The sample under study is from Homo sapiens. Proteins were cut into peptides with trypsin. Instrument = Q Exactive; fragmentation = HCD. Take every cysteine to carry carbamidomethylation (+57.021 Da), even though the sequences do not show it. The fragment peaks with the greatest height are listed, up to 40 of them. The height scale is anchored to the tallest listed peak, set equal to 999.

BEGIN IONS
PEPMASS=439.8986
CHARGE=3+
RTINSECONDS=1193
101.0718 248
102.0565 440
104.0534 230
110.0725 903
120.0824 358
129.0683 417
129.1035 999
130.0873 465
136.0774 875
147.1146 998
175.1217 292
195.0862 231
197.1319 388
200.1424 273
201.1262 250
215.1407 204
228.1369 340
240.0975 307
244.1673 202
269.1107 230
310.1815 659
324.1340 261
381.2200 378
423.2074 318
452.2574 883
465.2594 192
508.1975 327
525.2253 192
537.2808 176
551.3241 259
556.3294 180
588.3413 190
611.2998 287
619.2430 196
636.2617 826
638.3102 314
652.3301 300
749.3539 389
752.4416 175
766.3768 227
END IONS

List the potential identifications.
EQMHQLVAAYK
Posterior probability: 99%

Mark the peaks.
129.10 is y1-H2O, 147.11 is y1, 110.07 is imm. H, 452.26 is y4, 136.08 is imm. Y, 636.26 is b5-H2O, 310.18 is y2, 130.09 is y1-NH3, 102.06 is a1, 749.35 is b6-H2O, 381.22 is y3, 508.20 is b4-H2O, 240.10 is b2-H2O, 551.32 is y5, 101.07 is imm. Q, 104.05 is imm. M, 269.11 is int(MH), 465.26 is y8^2

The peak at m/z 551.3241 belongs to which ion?
At m/z 551.3241 the ion is y5, which denotes the last 5 residues (VAAYK), charge 1+.